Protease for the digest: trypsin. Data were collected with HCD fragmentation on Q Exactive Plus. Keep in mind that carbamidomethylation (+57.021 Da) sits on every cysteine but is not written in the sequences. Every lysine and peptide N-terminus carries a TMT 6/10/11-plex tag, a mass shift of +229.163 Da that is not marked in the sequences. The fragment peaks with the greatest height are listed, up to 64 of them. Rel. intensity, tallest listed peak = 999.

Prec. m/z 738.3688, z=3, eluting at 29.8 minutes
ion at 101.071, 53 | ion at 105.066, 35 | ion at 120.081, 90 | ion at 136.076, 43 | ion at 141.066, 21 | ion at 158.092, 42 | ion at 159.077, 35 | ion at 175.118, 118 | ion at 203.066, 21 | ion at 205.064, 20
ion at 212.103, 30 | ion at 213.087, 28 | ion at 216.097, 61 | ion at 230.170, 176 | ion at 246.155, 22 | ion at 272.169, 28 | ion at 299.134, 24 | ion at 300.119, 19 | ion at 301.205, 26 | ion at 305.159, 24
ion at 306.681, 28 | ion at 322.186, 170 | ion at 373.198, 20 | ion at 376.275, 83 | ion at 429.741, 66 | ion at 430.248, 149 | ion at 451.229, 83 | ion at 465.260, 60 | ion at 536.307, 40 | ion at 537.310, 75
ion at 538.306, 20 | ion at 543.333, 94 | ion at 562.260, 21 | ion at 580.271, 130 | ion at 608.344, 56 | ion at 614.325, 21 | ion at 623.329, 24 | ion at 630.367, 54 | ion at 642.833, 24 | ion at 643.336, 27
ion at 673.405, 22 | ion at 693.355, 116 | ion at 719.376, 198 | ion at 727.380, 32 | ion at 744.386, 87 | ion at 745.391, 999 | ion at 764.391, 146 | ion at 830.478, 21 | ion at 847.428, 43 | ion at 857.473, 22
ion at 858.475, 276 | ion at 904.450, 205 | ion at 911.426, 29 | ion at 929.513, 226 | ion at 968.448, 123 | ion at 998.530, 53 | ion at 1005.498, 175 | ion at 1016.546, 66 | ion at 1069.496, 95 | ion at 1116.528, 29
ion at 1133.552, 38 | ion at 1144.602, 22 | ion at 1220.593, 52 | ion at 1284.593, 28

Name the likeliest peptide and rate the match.
AEISDIASQTGM(ox)ALEEFR
Match probability: 99%

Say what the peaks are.
101.071	immonium Q
120.081	immonium F
141.066	int(AS-H2O)
158.092	y1-NH3
159.077	int(AS)
175.118	y1
203.066	int(SD)
205.064	int(GM(ox))
216.097	int(SQ)
230.170	whole tag
301.205	b1
305.159	y2-NH3
322.186	y2
430.248	b2
451.229	y3
543.333	b3
562.260	y4-H2O
580.271	y4
630.367	b4
693.355	y5
727.380	b5-H2O
745.391	b5
764.391	y6
830.478	a6
847.428	y7-CH4SO
858.475	b6
904.450	y8-CH4SO
911.426	y7
929.513	b7
968.448	y8
998.530	b8-H2O
1005.498	y9-CH4SO
1016.546	b8
1069.496	y9
1133.552	y10-CH4SO
1144.602	b9
1220.593	y11-CH4SO
1284.593	y11

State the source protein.
RNA polymerase sigma factor RpoD (rpoD, A0A3T1CIW0), residues 396 to 413.

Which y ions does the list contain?
y1, y2, y3, y4, y5, y6, y7, y8, y9 and y11.

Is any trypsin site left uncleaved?
Count: 0.